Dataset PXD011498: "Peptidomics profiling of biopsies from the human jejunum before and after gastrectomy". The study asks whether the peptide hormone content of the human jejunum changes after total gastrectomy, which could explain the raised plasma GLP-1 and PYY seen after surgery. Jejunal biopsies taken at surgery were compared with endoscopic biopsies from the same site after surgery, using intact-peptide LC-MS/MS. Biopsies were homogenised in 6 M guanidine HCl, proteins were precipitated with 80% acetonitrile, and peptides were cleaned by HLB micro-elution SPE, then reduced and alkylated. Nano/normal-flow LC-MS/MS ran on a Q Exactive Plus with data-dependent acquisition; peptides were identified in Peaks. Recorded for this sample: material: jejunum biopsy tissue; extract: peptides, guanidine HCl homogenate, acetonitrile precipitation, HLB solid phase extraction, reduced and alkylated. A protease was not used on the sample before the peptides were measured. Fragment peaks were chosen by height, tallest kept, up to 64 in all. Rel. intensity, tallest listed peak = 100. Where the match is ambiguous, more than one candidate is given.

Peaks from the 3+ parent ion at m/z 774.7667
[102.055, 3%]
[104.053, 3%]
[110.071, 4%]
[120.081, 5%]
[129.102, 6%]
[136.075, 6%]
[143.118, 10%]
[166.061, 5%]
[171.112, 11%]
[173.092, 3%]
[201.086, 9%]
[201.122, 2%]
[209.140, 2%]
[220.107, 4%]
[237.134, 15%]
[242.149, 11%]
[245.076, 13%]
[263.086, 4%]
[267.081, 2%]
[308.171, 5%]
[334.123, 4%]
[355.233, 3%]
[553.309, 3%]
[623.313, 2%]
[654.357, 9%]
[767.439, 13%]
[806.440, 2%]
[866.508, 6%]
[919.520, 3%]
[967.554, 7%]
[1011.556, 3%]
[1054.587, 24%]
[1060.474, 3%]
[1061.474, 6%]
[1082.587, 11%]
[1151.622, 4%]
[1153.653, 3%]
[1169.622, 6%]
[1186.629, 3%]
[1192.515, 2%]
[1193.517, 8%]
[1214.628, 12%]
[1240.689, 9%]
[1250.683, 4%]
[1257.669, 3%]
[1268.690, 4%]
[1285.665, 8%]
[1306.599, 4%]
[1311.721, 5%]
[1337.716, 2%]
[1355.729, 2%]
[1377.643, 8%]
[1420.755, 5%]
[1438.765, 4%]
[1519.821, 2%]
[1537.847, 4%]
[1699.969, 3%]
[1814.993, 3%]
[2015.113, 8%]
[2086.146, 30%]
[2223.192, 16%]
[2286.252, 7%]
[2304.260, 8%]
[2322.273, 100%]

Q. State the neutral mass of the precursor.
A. The m/z less the proton mass (1.00728), all multiplied by 3, is 2321.278 Da.

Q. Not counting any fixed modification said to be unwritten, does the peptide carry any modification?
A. No, there is none to report.

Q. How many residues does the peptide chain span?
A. Its length is 21 residues.

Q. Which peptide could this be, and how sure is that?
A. VHASLDKFLASVSTVLTSKYR, 0.99

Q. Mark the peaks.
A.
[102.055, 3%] [n/a]
[104.053, 3%] [n/a]
[110.071, 4%] [imm. H]
[120.081, 5%] [imm. F]
[129.102, 6%] [n/a]
[136.075, 6%] [imm. Y]
[143.118, 10%] [n/a]
[166.061, 5%] [n/a]
[171.112, 11%] [n/a]
[173.092, 3%] [n/a]
[201.086, 9%] [n/a]
[201.122, 2%] [int(SL)]
[209.140, 2%] [a2]
[220.107, 4%] [n/a]
[237.134, 15%] [b2]
[242.149, 11%] [n/a]
[245.076, 13%] [n/a]
[263.086, 4%] [n/a]
[267.081, 2%] [n/a]
[308.171, 5%] [b3]
[334.123, 4%] [n/a]
[355.233, 3%] [n/a]
[553.309, 3%] [y4]
[623.313, 2%] [b6]
[654.357, 9%] [y5]
[767.439, 13%] [y6]
[806.440, 2%] [n/a]
[866.508, 6%] [y7]
[919.520, 3%] [n/a]
[967.554, 7%] [y8]
[1011.556, 3%] [b9]
[1054.587, 24%] [y9]
[1060.474, 3%] [n/a]
[1061.474, 6%] [n/a]
[1082.587, 11%] [b10]
[1151.622, 4%] [b11-H2O]
[1153.653, 3%] [y10]
[1169.622, 6%] [b11]
[1186.629, 3%] [n/a]
[1192.515, 2%] [n/a]
[1193.517, 8%] [n/a]
[1214.628, 12%] [n/a]
[1240.689, 9%] [y11]
[1250.683, 4%] [b12-H2O]
[1257.669, 3%] [n/a]
[1268.690, 4%] [b12]
[1285.665, 8%] [n/a]
[1306.599, 4%] [n/a]
[1311.721, 5%] [y12]
[1337.716, 2%] [b13-H2O]
[1355.729, 2%] [b13]
[1377.643, 8%] [n/a]
[1420.755, 5%] [n/a]
[1438.765, 4%] [b14-H2O]
[1519.821, 2%] [n/a]
[1537.847, 4%] [n/a]
[1699.969, 3%] [y15]
[1814.993, 3%] [y16]
[2015.113, 8%] [y18]
[2086.146, 30%] [y19]
[2223.192, 16%] [y20]
[2286.252, 7%] [n/a]
[2304.260, 8%] [n/a]
[2322.273, 100%] [precursor]

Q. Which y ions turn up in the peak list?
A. y4, y5, y6, y7, y8, y9, y10, y11, y12, y15, y16, y18, y19 and y20.

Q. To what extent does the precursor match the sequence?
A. m/z (calc) = 774.7654; error = +1.7 ppm.

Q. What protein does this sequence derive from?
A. Hemoglobin subunit alpha (HBA1, P69905), residues 122 to 142.